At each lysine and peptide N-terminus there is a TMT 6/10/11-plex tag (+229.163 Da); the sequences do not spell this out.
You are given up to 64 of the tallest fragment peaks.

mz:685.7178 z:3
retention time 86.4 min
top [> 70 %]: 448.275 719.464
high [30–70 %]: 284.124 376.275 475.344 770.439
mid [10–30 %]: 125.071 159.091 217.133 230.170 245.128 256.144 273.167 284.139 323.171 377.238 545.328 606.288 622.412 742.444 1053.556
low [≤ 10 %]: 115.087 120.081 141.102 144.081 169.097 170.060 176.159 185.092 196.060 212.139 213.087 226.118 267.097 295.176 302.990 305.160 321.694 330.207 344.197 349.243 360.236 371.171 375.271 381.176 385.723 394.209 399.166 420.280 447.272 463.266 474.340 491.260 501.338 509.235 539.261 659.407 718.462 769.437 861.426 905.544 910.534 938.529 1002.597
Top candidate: FAPPQPADPWPFVK, confident
Elemental formula: C96[13C]8H149N19[15N]2O22; Share of listed intensity explained: 87%; Order not shown by the fragments: P4-Q5, P6-A7
Fragment assignments:
y4	719.464
b2	448.275
b5	770.439
internal PAD	284.124
y2	475.344
y1	376.275
internal PW-CO	256.144
y3	622.412
b1	377.238
cleaved tag	230.170
W immonium	159.091
internal PW	284.139
internal PPQPAD	606.288
a5	742.444
internal PF-CO	217.133
b3	545.328
internal PPQ	323.171
b8	1053.556
internal PF	245.128
y6	1002.597
y4++	360.236
a2	420.280
internal AP	169.097
internal AP-CO	141.102
internal PQ	226.118
a1	349.243
y5	905.544
internal PADP	381.176
internal DP	213.087
internal DP-CO	185.092
internal PPQPA	491.260
internal APPQ	394.209
internal PFV	344.197
b7	938.529
internal DPW	399.166
internal PQPAD	509.235
a7	910.534
F immonium	120.081

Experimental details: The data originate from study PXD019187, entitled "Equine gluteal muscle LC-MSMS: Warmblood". In terms of species, the sample is from Equus caballus. Sample conditions: strain: Warmblood; material: gluteus medius muscle; mixed groups: myofibrillar myopathy and control horses in one TMT10 set; extract: RIPA buffer protein extract, tryptic peptides. Digestion was done with trypsin. The spectra were recorded on Q Exactive HF.